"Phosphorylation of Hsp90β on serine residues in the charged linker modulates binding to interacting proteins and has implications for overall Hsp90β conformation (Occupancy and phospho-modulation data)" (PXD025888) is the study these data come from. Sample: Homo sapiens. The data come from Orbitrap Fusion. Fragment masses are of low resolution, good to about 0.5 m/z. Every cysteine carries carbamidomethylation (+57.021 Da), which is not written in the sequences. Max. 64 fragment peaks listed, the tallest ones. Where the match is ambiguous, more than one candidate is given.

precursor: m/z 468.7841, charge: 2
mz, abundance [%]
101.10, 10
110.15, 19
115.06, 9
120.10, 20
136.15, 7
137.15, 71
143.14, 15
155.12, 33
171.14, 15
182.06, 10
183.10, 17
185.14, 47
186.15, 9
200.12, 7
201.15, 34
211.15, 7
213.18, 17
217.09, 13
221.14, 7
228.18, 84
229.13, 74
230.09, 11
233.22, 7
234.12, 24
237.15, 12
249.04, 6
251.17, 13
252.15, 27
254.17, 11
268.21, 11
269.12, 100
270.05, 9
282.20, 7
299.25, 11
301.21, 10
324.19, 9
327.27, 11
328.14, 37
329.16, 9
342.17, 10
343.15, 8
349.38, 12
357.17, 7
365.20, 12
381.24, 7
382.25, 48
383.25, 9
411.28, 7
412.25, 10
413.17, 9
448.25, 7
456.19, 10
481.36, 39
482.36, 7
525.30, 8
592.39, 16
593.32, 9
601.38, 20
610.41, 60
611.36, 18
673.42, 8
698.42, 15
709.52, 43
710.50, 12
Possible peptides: {"GGLVEVINK[+8.0142]": 0.99}
Mods: a heavy SILAC label on K9
Error: +0.6 ppm
Bond coverage: 7 of 8
Protein match: AT-rich interactive domain-containing protein 3A (ARID3A, Q99856)
Protein's organism: Homo sapiens
Measured neutral mass: 935.554 Da
Fragment matches:
  155.12 y1
  269.12 y2
  382.25 y3
  481.36 y4
  610.41 y5
  709.52 y6
  115.06 b2
  228.18 b3
  327.27 b4
  456.19 b5
  137.15 y1-H2O
  251.17 y2-H2O
  252.15 y2-NH3
  592.39 y5-H2O
  211.15 b3-NH3
  200.12 a3
  299.25 a4
  383.25 y3 13C
  482.36 y4 13C
  611.36 y5 13C
  710.50 y6 13C